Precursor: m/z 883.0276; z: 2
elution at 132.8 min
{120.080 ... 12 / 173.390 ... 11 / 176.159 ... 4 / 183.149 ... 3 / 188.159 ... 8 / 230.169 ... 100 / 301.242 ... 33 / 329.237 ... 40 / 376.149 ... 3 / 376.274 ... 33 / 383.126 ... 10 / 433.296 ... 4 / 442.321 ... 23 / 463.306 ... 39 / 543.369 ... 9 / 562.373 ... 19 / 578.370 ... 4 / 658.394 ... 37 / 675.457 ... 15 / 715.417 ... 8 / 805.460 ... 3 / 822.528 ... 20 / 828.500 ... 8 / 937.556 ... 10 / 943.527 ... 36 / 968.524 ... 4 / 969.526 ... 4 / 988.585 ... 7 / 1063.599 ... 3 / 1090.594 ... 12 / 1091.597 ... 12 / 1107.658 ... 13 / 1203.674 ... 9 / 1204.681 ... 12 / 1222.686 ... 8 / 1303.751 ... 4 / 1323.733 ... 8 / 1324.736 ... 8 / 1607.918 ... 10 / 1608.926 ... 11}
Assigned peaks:
- y1 +K[+229.1629], 376.274
- y2 +S, 463.306
- y3 +V, 562.373
- y4 +L, 675.457
- y5 +F, 822.528
- y6 +D, 937.556
- y8 +GL, 1107.658
- y9 +D, 1222.686
- y10 +T, 1323.733
- b1 +[+229.1629]-V, 329.237
- b2 +I, 442.321
- b3 +T, 543.369
- b4 +D, 658.394
- b5 +G, 715.417
- b6 +L, 828.500
- b7 +D, 943.527
- b8 +F, 1090.594
- b9 +L, 1203.674
- y9-H2O, 1204.681
- a1, 301.242
- Imm-F, 120.080
- whole tag, 230.169
- b8 iso1, 1091.597
- y10 iso1, 1324.736
Call: [+229.1629]-VITDGLDFLVSK[+229.1629] (confidence 0.99)
Theoretical neutral mass: 1764.0439 Da
Precursor error: -1.8 ppm
Bond coverage: 11 of 11
Protein: CD109 antigen (TepII, A0ZWP1)
Order taken from the database: none

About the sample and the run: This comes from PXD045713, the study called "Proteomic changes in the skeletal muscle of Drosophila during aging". Derived from Drosophila melanogaster. Sample details: run type: fraction series; strain: w1118; material: thorax (skeletal muscle), male; mixed conditions: age 1 week and 8 weeks; fraction: 4. Protein digestion was performed with trypsin. Measured on Orbitrap Fusion (HCD).